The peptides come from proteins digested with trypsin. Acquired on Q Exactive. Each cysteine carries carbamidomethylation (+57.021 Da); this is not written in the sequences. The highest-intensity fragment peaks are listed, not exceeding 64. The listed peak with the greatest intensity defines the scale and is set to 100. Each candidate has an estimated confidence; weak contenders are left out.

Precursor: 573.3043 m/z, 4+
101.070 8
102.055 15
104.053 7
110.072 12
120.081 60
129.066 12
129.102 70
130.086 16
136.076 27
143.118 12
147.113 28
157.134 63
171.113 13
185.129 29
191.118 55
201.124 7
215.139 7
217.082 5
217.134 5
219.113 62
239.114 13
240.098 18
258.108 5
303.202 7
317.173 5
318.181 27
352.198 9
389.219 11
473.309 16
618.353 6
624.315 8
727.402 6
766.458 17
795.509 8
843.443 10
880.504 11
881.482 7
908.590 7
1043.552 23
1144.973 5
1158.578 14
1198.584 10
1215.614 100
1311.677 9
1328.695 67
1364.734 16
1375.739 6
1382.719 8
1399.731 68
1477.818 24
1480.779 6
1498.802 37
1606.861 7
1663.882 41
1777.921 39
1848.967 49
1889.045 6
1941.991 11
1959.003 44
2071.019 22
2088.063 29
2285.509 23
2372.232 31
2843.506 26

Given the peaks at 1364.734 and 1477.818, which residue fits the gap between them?
The gap comes to 113.084. The residue that fits is leucine or isoleucine (L/I), residue mass 113.084.

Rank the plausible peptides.
ALEQANGELEVKIRDWYQK - 90%

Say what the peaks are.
{"imm(Q)": 101.070, "imm(E)": 102.055, "y1-18": 129.102, "y1-17": 130.086, "imm(Y)": 136.076, "y1": 147.113, "a2": 157.134, "b2": 185.129, "y9^2": 618.353, "y4": 624.315, "y10": 1364.734, "y11": 1477.818, "y12": 1606.861, "y13": 1663.882, "y14": 1777.921, "y15": 1848.967, "y16-18": 1959.003, "y17-18": 2088.063}

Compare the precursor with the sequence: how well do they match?
The calculated m/z comes out at 573.3011, for an error of +5.6 ppm.

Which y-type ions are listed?
y1, y4, y9, y10, y11, y12, y13, y14 and y15.